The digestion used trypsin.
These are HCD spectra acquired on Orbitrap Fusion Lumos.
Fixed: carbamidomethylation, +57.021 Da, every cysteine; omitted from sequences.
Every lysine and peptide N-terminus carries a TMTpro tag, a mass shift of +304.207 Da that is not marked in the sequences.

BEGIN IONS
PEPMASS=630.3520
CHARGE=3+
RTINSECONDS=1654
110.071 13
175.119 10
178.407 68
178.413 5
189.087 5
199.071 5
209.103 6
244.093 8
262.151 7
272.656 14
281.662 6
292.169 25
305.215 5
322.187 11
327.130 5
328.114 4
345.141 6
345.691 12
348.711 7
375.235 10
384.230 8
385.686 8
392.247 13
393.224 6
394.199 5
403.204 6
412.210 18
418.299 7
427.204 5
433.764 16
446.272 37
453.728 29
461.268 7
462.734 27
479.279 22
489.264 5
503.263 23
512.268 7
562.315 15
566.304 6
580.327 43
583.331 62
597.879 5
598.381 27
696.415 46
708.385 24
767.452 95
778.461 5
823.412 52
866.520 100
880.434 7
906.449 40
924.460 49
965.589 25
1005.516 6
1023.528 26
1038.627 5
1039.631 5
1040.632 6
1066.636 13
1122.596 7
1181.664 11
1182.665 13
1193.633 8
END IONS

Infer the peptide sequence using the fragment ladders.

The precursor at m/z 630.3520, charge 3+, has a neutral mass of 1888.034 Da.

y ions: C-terminus first, starting mass water plus a proton (19.018):
y1 175.119: +156.101 = R
y2 262.151: +87.032 = S
y3 375.235: +113.084 = L/I
y4 446.272: +71.037 = A
y5 583.331: +137.059 = H
y6 696.415: +113.084 = L/I
y7 767.452: +71.037 = A
y8 866.520: +99.068 = V
y9 965.589: +99.069 = V
y10 1066.636: +101.047 = T
y11 1181.664: +115.028 = D
Taking the last y ion from MH+ leaves 707.38 = a gap of unknown composition

b ions in order from the N-terminus, measured from a proton (1.007):
b1 392.247: +391.240 = S with the terminal +304.21
b2 479.279: +87.032 = S
b3 580.327: +101.048 = T
b4 708.385: +128.058 = Q
b5 823.412: +115.027 = D
b6 924.460: +101.048 = T
b7 1023.528: +99.068 = V
b8 1122.596: +99.068 = V
b9 1193.633: +71.037 = A

For the matched peptide, SSTQDTVVALHALSR, the calculated mass is 1888.034 Da. The ladders do not distinguish L from I.

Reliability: very high
Marked peaks: 110.071: imm H; 175.119: y1; 189.087: internal-ST; 209.103: internal-HA; 244.093: internal-QD; 262.151: y2; 292.169: y5++; 305.215: tag ion; 322.187: internal-ALH; 327.130: internal-TQD-H2O; 345.141: internal-TQD; 348.711: y6++; 375.235: y3; 384.230: y7++; 392.247: b1; 393.224: internal-ALHA; 433.764: y8++; 446.272: y4; 461.268: b2-H2O; 479.279: b2; 562.315: b3-H2O; 566.304: y5-NH3; 580.327: b3; 583.331: y5; 696.415: y6; 708.385: b4; 767.452: y7; 823.412: b5; 866.520: y8; 906.449: b6-H2O; 924.460: b6; 965.589: y9; 1005.516: b7-H2O; 1023.528: b7; 1066.636: y10; 1122.596: b8; 1181.664: y11; 1182.665: y11 isotope; 1193.633: b9